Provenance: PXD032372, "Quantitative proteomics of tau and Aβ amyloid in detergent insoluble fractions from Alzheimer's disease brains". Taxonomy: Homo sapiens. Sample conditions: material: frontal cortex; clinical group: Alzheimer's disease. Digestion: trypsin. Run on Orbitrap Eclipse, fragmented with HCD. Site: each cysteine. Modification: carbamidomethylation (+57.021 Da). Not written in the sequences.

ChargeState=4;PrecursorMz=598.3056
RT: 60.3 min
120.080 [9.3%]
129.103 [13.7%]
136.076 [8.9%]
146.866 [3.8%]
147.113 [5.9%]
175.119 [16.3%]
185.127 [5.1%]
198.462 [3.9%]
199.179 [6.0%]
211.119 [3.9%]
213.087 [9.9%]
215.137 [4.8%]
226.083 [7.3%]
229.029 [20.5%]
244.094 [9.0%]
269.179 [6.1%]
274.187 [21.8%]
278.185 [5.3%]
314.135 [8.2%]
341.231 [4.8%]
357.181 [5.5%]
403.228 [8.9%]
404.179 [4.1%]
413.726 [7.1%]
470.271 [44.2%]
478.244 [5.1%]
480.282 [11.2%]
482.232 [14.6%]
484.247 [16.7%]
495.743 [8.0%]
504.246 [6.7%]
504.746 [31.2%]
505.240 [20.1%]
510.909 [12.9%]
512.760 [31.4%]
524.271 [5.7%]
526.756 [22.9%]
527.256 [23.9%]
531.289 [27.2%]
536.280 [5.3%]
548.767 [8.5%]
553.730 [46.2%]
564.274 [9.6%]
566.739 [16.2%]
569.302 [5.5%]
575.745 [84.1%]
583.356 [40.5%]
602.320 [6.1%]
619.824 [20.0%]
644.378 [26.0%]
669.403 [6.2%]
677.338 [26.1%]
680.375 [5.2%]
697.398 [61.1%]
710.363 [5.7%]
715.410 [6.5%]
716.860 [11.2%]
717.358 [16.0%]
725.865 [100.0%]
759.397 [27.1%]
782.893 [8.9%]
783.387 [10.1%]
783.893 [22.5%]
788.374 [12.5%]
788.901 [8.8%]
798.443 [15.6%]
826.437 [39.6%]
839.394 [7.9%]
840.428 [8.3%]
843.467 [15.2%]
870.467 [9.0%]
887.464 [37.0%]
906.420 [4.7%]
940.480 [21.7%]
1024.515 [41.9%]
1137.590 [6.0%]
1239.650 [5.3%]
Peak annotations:
m/z 175.119: y1
m/z 211.119: b2-NH3
m/z 213.087: int PD
m/z 215.137: int TL
m/z 226.083: int NE-H2O
m/z 244.094: int NE
m/z 274.187: y2
m/z 314.135: int PDT
m/z 341.231: b3
m/z 403.228: y3
m/z 413.726: b7++
m/z 470.271: b4
m/z 484.247: y12+++
m/z 504.246: y8-NH3++
m/z 512.760: y8++
m/z 531.289: y4
m/z 564.274: int PDTLH
m/z 569.302: y9++
m/z 583.356: b5
m/z 619.824: y10++
m/z 644.378: y5
m/z 669.403: a6
m/z 677.338: y11++
m/z 680.375: b6-NH3
m/z 697.398: b6
m/z 716.860: y12-H2O++
m/z 717.358: y12-NH3++
m/z 725.865: y12++
m/z 759.397: y6
m/z 782.893: y13++
m/z 783.387: y13++ isotope
m/z 798.443: a7
m/z 826.437: b7
m/z 887.464: y7
m/z 940.480: b8
m/z 1024.515: y8
m/z 1137.590: y9
Matches:
1. ARLELNENPDTLHQDIQEVR - 0.99
Modifications: none
Monoisotopic mass: 2389.1986 Da
Error: -2.2 ppm
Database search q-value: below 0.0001
Protein match: Clavesin-2 (CLVS2, Q5SYC1)
Precursor neutral mass: 2389.193 Da
Residues whose order the peaks leave open: A1-L3